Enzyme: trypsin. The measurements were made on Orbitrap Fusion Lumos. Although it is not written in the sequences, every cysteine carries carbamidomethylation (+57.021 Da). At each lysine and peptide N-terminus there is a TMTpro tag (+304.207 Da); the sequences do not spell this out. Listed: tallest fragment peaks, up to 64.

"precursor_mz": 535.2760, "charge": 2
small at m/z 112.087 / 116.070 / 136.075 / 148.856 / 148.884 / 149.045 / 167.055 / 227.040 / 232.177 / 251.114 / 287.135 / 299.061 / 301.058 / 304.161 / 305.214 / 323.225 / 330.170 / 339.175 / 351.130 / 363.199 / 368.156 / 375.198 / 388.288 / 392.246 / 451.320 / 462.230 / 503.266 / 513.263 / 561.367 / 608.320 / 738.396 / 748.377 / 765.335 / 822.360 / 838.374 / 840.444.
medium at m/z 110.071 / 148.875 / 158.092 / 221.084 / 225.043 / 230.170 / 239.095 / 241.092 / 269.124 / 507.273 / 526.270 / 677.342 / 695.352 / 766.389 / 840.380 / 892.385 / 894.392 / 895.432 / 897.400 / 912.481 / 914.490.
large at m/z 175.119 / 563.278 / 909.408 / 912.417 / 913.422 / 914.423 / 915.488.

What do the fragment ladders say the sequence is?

The precursor, m/z 535.2760 with charge state 2+, has neutral mass 1068.537 Da.

Series: y; read from: C-terminus; start: water plus a proton (19.018):
y1 175.119: +156.101 = R
y2 304.161: +129.042 = E
y3 375.198: +71.037 = A
y4 462.230: +87.032 = S
y5 563.278: +101.048 = T
Interval from the last y ion to the full peptide (MH+): 506.27 = possibly A + M, or D + S, after taking off the terminal +304.21 (order not shown)

Starting from a proton (1.007), the b series reads from the N-terminus:
b1 392.246: +391.239 = S with the terminal +304.21
b2 507.273: +115.027 = D
b3 608.320: +101.047 = T
b4 695.352: +87.032 = S
b5 766.389: +71.037 = A
b6 895.432: +129.043 = E
From the final b ion to the full peptide (MH+, water subtracted): 156.10 = R

The peptide SDTSAER is the match, with a theoretical mass of 1068.537 Da.

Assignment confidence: very high, 99%
Marked peaks:
* 175.119 = y1
* 304.161 = y2
* 375.198 = y3
* 462.230 = y4
* 563.278 = y5
* 392.246 = b1
* 507.273 = b2
* 608.320 = b3
* 695.352 = b4
* 766.389 = b5
* 895.432 = b6
* 158.092 = y1-NH3
* 287.135 = y2-NH3
* 677.342 = b4-H2O
* 748.377 = b5-H2O
* 738.396 = a5
* 526.270 = p-H2O 2+
* 112.087 = immonium R-NH3
* 305.214 = cleaved tag